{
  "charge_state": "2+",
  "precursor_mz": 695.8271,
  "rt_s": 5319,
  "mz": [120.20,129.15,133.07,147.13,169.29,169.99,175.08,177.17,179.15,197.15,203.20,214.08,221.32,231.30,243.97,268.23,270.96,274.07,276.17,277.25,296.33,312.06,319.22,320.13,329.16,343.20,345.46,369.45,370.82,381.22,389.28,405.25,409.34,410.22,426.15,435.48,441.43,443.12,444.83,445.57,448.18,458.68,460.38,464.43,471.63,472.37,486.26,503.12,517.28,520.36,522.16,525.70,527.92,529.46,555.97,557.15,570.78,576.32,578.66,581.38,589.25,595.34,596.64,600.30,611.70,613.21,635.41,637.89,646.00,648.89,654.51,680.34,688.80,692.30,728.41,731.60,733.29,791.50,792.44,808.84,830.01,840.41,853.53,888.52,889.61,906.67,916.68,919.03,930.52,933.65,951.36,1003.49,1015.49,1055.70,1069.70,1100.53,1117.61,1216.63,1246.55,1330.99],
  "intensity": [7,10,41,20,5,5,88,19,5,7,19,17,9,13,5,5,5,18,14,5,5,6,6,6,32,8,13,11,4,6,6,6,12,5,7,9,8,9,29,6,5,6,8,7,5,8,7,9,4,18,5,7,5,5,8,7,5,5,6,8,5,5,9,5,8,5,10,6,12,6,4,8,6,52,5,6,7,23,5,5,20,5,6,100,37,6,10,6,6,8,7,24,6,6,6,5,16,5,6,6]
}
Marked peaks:
y2 +TR: 276.17
y3 +L: 389.28
y4 +M: 520.36
y5 +D: 635.41
y6 +G: 692.30
y7 +V: 791.50
y8 +P: 888.52
y8 2+: 444.83
y9 +D: 1003.49
y10 +N: 1117.61
b2 +[Carbamyl]-MV: 274.07
b4 +ND: 503.12
b5 +P: 600.30
y10-NH3: 1100.53
b4-NH3: 486.26
a1: 147.13
a7: 728.41
b1 or y1: 175.08
y7 isotope: 792.44
y8 isotope: 889.61
Possible sequences:
1. [Carbamyl]-MVNDPVGDMLTR - fair
Observed mass: 1389.640 Da

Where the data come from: The sample derives from Methylorubrum extorquens PA1. Sample conditions: strain: PA1; material: bacterial cells. Peptides were generated by digestion with trypsin. Instrument: Orbitrap Fusion; fragmentation: HCD. Fragment m/z values are accurate only to about 0.5.